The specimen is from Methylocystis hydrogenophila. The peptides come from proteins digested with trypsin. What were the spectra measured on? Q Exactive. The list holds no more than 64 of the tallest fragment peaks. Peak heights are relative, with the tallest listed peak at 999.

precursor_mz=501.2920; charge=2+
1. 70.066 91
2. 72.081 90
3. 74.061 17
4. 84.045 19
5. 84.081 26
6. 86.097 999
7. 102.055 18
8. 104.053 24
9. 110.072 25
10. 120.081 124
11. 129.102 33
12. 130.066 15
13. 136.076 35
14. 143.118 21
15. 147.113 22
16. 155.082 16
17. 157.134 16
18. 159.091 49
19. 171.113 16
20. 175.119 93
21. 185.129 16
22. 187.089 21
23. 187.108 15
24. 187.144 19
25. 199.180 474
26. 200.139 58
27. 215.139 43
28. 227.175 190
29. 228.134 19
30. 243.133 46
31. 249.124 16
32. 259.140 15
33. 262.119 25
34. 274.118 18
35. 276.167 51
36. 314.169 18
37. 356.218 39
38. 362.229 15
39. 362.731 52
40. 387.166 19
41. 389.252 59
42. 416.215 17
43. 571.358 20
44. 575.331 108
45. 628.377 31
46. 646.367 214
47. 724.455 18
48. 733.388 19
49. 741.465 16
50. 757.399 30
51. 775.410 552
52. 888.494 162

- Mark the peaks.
  175.119	y1
276.167	y2
389.252	y3
575.331	y4
646.367	y5
775.410	y6
888.494	y7
227.175	b2
356.218	b3
259.140	y2-NH3
757.399	y6-H2O
199.180	a2
187.144	int. IT-CO
215.139	int. IT
243.133	int. LE
314.169	int. LEA
387.166	int. EAW
74.061	imm(T)
84.045	imm(E-H2O)
86.097	imm(L/I)
102.055	imm(E)
159.091	imm(W)

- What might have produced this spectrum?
  ILEAWITR (confidence 99%)

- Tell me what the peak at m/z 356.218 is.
  That's b3 at m/z 356.218, in other words the first 3 residues (ILE), charge 1+.

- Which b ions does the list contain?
  b2 and b3.